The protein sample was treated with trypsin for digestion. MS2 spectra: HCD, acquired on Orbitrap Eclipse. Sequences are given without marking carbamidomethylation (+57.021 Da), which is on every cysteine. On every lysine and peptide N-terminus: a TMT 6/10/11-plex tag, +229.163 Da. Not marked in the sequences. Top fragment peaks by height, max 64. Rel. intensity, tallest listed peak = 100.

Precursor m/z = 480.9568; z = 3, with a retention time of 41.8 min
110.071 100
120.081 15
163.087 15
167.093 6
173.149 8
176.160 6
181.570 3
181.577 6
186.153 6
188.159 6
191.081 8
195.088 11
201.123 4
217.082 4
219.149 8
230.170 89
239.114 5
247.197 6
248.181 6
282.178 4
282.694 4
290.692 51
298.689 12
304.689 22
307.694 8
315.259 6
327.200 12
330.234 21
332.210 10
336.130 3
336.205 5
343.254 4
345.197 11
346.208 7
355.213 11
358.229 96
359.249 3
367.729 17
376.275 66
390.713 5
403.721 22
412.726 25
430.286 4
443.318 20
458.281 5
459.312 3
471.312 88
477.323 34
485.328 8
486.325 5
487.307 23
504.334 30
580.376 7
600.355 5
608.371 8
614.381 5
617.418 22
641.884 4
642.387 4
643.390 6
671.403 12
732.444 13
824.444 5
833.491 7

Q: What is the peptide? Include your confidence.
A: QLHTDLQK, confident

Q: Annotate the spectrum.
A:
| m/z | ion |
|---|---|
| 110.071 | immonium H |
| 217.082 | TD internal |
| 230.170 | tag ion |
| 239.114 | HT internal |
| 304.689 | b3(2+) |
| 330.234 | a1 |
| 346.208 | b4-H2O(2+) |
| 355.213 | b4(2+) |
| 358.229 | b1 |
| 359.249 | y1-NH3 |
| 376.275 | y1 |
| 403.721 | b5-H2O(2+) |
| 412.726 | b5(2+) |
| 443.318 | a2 |
| 471.312 | b2 |
| 486.325 | y2-H2O |
| 487.307 | y2-NH3 |
| 504.334 | y2 |
| 580.376 | a3 |
| 608.371 | b3 |
| 617.418 | y3 |
| 732.444 | y4 |
| 824.444 | b5 |
| 833.491 | y5 |